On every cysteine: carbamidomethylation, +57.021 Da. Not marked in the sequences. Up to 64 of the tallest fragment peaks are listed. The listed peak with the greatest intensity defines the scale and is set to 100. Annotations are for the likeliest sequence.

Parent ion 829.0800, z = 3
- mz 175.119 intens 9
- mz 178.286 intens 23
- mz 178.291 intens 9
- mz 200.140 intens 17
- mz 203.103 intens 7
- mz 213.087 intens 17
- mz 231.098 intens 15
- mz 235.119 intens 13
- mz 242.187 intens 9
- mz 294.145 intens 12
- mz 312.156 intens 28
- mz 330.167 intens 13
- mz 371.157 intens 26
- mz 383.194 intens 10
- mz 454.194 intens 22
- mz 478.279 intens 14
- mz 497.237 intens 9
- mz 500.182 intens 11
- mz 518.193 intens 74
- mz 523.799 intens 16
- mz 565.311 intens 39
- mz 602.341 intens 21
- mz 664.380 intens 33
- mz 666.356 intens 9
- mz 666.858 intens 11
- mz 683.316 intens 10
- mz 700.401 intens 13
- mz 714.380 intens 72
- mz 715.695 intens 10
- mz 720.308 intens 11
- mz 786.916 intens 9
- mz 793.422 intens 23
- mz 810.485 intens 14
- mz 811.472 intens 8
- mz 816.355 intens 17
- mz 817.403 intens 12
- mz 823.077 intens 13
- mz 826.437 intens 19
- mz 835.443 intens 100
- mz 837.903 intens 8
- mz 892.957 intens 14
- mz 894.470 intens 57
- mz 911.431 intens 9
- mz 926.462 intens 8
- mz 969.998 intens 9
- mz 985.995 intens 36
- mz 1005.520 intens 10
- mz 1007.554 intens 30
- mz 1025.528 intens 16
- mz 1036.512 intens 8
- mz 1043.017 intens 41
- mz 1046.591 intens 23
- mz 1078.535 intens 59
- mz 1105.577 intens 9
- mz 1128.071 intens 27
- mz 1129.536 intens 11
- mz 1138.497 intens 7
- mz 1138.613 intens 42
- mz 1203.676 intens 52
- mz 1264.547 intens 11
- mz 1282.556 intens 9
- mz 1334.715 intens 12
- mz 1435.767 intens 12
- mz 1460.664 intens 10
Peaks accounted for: 175.119: y1; 478.279: y4; 565.311: y5; 664.380: y6; 793.422: y7; 894.470: y8; 1007.554: y9; 1203.676: y11; 602.341: y11^2; 1334.715: y12; 1435.767: y13; 786.916: y14^2; 835.443: y15^2; 892.957: y16^2; 985.995: y17^2; 1043.017: y18^2; 1078.535: y19^2; 1128.071: y20^2; 231.098: b2; 330.167: b3; 816.355: b7; 1282.556: b11; 911.431: b16^2; 826.437: y15-H2O^2; 213.087: b2-H2O; 312.156: b3-H2O; 383.194: b4-H2O; 497.237: b5-H2O; 683.316: b6-H2O; 1264.547: b11-H2O; 1460.664: b13-H2O; 837.903: b15-H2O^2; 203.103: a2; 823.077: prec-H2O^3; 235.119: internal-PH
Rank 1: ETVANWDPHTMPVITEVSGFVR
Confidence: 99%
Alternative assignments: none
PTMs: none | Theoretical neutral mass: 2484.2107 Da | Mass error: +3.0 ppm | Intensity explained: 61% | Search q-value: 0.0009 | From protein: DNA-directed RNA polymerase subunit beta' (rpoC, P0A8T8) | Residues: 1015-1036 | Termini: one end was not made by the enzyme | Order not fixed by the main ion series: E1-T2, P12-V13, G19-V21

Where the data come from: The sample was taken from Escherichia coli. Conditions of this sample: fraction: peptide SEC fraction 8. Proteins were cut into peptides with trypsin. Instrument used: Orbitrap Fusion Lumos. Fragmentation used: HCD.